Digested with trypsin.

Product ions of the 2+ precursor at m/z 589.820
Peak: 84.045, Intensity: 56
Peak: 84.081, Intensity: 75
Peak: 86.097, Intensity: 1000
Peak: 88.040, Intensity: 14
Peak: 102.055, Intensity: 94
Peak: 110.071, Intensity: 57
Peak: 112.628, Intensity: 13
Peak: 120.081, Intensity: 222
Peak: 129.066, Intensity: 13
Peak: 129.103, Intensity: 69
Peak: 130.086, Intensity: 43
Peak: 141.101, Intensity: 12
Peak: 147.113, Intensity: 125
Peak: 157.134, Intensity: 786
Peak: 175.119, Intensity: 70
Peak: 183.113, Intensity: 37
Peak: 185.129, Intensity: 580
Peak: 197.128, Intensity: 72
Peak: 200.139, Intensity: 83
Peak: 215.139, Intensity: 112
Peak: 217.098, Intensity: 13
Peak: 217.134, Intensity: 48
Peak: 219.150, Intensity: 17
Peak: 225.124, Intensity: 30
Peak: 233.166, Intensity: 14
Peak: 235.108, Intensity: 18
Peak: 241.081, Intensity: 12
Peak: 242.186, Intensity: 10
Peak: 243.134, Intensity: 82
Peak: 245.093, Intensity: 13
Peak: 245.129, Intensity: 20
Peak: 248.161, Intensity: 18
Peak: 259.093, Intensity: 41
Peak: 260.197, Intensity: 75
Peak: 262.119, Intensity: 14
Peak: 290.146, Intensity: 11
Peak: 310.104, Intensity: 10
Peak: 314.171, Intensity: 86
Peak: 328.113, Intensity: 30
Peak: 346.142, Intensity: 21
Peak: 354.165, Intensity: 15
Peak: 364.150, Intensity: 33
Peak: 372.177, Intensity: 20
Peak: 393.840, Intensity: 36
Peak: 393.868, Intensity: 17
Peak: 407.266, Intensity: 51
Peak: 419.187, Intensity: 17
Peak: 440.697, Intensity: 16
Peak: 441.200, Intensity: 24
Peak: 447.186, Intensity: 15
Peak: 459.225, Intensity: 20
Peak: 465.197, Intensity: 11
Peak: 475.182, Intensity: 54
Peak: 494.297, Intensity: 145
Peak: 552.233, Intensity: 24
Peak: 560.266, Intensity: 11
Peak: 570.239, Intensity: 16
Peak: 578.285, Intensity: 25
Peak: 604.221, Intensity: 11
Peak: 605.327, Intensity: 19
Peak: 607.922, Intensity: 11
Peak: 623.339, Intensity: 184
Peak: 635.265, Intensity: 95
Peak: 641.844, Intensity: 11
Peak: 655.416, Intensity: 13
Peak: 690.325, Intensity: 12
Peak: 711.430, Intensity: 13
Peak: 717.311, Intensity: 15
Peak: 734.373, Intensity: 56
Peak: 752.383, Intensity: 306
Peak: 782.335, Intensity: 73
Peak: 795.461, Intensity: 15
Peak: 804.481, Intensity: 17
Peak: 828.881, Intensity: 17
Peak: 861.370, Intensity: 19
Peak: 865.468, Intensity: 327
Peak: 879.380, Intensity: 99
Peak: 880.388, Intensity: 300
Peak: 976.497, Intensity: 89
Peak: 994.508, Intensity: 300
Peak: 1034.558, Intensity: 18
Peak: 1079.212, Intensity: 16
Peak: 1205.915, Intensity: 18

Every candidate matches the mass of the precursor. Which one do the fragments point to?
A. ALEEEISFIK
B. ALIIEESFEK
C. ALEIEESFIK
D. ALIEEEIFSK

ALEIEESFIK, option C.

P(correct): 99%
Peak assignments:
- 147.11: y1
- 260.20: y2
- 407.27: y3
- 494.30: y4
- 623.34: y5
- 752.38: y6
- 865.47: y7
- 994.51: y8
- 185.13: b2
- 314.17: b3
- 129.10: y1-H2O
- 130.09: y1-NH3
- 242.19: y2-H2O
- 605.33: y5-H2O
- 734.37: y6-H2O
- 976.50: y8-H2O
- 157.13: a2
- 215.14: LE-CO internal
- 217.10: SF-H2O internal
- 225.12: LE-H2O internal
- 235.11: SF internal
- 241.08: EE-H2O internal
- 243.13: LE internal
- 259.09: EE internal
- 346.14: ESF-H2O internal
- 354.17: EIE-H2O internal
- 364.15: ESF internal
- 372.18: EIE internal
- 84.05: E-H2O immonium
- 84.08: K-NH3 immonium
- 86.10: L/I immonium
- 102.06: E immonium
- 120.08: F immonium
Probably co-isolated: LALPFTDEDR, charge 2, m/z 588.80; its peaks: y1 175.12, y2 290.15, y3 419.19, y5 635.27, y6 782.34, y7 879.38